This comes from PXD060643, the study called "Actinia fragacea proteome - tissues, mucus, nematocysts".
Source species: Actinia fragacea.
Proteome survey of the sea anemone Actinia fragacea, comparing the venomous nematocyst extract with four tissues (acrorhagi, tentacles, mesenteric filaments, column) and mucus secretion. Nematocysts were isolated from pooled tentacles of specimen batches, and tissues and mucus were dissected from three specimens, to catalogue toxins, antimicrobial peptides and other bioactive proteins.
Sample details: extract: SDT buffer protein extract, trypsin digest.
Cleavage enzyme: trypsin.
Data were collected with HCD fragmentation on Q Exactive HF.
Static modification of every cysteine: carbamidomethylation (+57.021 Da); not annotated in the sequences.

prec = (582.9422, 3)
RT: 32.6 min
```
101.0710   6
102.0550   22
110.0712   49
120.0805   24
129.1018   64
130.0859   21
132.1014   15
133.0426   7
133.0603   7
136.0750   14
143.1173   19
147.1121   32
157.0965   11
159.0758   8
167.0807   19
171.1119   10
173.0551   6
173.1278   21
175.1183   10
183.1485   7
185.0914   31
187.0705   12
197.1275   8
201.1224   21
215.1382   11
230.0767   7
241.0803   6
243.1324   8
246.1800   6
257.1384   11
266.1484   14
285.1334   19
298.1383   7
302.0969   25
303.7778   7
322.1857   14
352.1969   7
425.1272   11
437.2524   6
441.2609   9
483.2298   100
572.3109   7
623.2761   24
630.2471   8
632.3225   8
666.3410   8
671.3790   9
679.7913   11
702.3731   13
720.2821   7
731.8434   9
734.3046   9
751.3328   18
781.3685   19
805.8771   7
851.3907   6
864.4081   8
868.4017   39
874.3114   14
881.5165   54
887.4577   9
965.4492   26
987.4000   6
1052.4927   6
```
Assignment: HFTDEEDLKQDLEK
Chance of being right: 99%
Modifications: none | Theoretical neutral mass: 1745.8108 Da | Intensity explained: 30% | Backbone bonds with an ion: 7 of 13 | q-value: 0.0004 | Source protein: 28 kDa heat- and acid-stable phosphoprotein-like (LOC116298913, A0A6P8I5Y7) | Precursor neutral mass: 1745.805 Da
Annotated peaks: 147.11: y1+, 632.32: y5+, 437.25: y7++, 731.84: y12++, 285.13: b2+, 630.25: b5+, 874.31: b7+, 987.40: b8+, 679.79: b11++, 129.10: y1-H2O+, 130.09: y1-NH3+, 257.14: a2+, 101.07: Imm-Q, 102.06: Imm-E, 110.07: Imm-H, 120.08: Imm-F